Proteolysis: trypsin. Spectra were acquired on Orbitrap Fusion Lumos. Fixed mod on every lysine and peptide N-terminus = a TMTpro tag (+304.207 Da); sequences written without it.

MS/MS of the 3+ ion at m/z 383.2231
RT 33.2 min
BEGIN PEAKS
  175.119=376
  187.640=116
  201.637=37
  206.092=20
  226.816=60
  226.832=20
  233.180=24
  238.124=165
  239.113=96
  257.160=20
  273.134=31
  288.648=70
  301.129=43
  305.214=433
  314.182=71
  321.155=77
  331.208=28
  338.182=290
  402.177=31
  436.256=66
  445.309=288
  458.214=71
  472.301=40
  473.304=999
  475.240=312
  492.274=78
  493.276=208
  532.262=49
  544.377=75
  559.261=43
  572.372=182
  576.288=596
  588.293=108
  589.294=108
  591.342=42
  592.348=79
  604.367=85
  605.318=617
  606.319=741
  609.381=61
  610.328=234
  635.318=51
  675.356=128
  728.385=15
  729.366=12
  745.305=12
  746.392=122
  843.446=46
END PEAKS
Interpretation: PAVTHYR
Estimated probability: 0.99
Modified residues: only the fixed ones
Formula: C46[13C]7H83N13[15N]2O13
Theoretical neutral mass: 1146.6470 Da
Mass error: +0.4 ppm
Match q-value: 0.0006
Cleavage: one end was not made by the enzyme
Order not fixed by the main ion series: none
Interpreted peaks: b2 (473.30), y4 (576.29), whole tag (305.21), y1 (175.12), y3 (475.24), y2 (338.18), a2 (445.31), b3 (572.37), y3++ (238.12), y5 (675.36), y6 (746.39), internal-TH (239.11), y2-NH3 (321.16), a3 (544.38), y3-NH3 (458.21), y4++ (288.65), internal-HY (301.13), y4-NH3 (559.26), internal-THY (402.18), internal-HY-CO (273.13), y6-H2O (728.39), y6-NH3 (729.37)